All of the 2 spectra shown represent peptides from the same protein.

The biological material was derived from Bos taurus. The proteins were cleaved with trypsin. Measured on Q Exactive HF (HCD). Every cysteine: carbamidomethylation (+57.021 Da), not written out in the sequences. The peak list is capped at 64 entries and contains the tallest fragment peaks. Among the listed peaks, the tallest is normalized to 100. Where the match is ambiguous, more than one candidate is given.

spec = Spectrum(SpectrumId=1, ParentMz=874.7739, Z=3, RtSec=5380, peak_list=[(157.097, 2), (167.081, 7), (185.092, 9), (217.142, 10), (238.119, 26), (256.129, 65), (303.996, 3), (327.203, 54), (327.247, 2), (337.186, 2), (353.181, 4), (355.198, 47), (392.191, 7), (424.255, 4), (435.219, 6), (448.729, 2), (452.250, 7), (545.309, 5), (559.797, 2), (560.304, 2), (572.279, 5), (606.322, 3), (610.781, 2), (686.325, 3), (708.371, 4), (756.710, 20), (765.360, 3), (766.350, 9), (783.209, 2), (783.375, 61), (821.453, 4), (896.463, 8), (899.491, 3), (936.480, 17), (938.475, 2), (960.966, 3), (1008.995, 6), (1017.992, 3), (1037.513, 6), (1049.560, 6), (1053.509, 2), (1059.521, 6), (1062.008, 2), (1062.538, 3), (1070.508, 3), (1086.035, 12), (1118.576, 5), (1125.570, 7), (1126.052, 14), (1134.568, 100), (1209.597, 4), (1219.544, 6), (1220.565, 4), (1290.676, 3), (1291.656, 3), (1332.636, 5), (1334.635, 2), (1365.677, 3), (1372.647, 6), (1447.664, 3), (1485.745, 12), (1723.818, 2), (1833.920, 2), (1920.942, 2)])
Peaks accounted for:
y4	435.219
y5	572.279
y6	686.325
y7	783.375
y7^2+	392.191
y8	896.463
y8^2+	448.729
y9	1059.521
y10	1219.544
y11	1332.636
y12	1447.664
y14	1723.818
y17^2+	1008.995
y18^2+	1037.513
y19^2+	1086.035
y20^2+	1134.568
b2	185.092
b3	256.129
b4	355.198
b5	452.250
b7	606.322
b10	899.491
b13	1290.676
y7-18	765.360
y7-17	766.350
y20-17^2+	1126.052
b2-18	167.081
b3-18	238.119
b4-18	337.186
a2	157.097
a4	327.203
a5	424.255
int. PPGPPV	545.309
Sequences that fit: {"PSAVPPGPPVYLDLCYIPNHSNSK": "99%"}

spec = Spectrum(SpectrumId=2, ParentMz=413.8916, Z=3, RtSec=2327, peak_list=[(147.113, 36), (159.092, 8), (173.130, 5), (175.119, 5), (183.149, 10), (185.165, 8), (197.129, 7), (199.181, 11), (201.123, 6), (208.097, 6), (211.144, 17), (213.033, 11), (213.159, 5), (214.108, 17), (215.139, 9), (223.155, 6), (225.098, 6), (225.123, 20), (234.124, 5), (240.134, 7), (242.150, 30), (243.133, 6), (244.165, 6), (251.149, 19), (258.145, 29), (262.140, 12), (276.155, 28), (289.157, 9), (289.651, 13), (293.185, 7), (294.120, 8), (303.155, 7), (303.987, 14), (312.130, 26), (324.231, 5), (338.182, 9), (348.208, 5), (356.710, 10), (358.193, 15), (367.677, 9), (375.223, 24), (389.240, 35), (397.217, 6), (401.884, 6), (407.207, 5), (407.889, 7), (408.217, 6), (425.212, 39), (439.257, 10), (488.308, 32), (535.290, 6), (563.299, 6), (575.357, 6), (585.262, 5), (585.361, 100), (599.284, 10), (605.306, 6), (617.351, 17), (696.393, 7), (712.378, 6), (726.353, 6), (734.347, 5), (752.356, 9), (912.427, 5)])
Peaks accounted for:
y1	147.113
y2	276.155
y3	389.240
y4	488.308
y5	617.351
b3	312.130
b4	425.212
b7	752.356
y2-18	258.145
b3-18	294.120
b4-18	407.207
b6-18	605.306
b6-18^2+	303.155
b7-18	734.347
b7-18^2+	367.677
a4	397.217
parent-18^3+	407.889
parent-17^3+	408.217
int. SHL	338.182
Sequences that fit: {"SSHLPTEVIEK": "99%"}

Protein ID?
Microtubule associated protein 1B (MAP1B, A0A3Q1MTY6).